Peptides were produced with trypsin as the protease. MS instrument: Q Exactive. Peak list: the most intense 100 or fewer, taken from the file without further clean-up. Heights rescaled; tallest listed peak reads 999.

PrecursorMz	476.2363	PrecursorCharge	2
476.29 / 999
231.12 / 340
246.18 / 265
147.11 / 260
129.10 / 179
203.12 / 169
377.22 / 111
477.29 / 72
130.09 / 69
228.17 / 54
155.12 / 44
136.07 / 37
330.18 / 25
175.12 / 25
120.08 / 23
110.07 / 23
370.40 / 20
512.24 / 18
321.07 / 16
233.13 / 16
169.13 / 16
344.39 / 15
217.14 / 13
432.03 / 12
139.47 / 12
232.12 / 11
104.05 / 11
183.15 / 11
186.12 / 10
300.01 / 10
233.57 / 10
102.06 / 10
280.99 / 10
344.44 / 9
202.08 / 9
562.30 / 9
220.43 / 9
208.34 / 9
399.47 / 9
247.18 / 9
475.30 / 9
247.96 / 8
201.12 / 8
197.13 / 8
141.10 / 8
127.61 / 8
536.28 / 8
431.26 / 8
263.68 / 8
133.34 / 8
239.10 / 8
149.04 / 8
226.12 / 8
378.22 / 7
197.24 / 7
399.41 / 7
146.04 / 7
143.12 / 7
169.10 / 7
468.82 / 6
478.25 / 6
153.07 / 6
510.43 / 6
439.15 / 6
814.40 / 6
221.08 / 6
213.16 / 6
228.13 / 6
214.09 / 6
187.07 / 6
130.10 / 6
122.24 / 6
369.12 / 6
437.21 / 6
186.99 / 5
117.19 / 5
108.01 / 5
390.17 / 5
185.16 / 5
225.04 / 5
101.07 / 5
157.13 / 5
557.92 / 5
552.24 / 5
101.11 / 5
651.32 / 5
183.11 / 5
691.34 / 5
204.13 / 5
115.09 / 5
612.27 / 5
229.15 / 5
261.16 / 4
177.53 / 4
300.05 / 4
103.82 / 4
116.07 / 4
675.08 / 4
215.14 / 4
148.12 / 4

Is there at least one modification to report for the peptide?
Yes (oxidation on M1).

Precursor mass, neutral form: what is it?
First m/z − 1.00728, then × 2: 950.458 Da.

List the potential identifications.
M(+15.99)LEMGLNK 99%

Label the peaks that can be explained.
101.11 = K immonium; 102.06 = E immonium; 104.05 = M immonium; 129.10 = y1-H2O+; 130.09 = y1-NH3+; 130.10 = y1-H2O+ 13C; 147.11 = y1+; 148.12 = y1+ 13C; 197.13 = b2-CH4SO+; 233.13 = a2+; 261.16 = y2+; 390.17 = b3+; 431.26 = y4+; 562.30 = y5+; 691.34 = y6+

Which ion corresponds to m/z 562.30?
m/z 562.30 represents y5+, namely the last 5 residues (MGLNK), charge 1+.